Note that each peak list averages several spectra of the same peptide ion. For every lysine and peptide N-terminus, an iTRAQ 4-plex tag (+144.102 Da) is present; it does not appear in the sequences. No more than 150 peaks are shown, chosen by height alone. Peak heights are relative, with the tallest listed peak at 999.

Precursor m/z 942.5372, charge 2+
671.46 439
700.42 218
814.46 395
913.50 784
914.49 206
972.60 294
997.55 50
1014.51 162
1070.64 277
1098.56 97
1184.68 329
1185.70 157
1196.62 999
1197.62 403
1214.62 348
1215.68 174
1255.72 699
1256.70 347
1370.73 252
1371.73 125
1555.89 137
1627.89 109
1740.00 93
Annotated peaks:
1070.64	y(10)
1184.68	y(11) +N
1255.72	y(12) +A
1370.73	y(13) +D
1555.89	y(15) +GQ
700.42	b(6)
814.46	b(7) +N
913.50	b(8) +V
1014.51	b(9) +T
1214.62	b(11) +TV
997.55	b(9)-NH3
1098.56	b(10)-NH3
1196.62	b(11)-H2O
914.49	b(8) iso1
1185.70	y(11) iso1
1197.62	b(11)-H2O iso1
1215.68	b(11) iso1
1256.70	y(12) iso1
1371.73	y(13) iso1
Peptide: LAGQDANVTTVPVSVLR (0.99)
Theoretical neutral mass: 1883.0598 Da
Explained intensity: 87%
Order not shown by the fragments: L1-A2, G3-Q4, T10-V11, P12-R17

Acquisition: The sample derives from Arabidopsis thaliana. Spectra were acquired by CID fragmentation. Expect fragment mass errors of up to 0.5 m/z.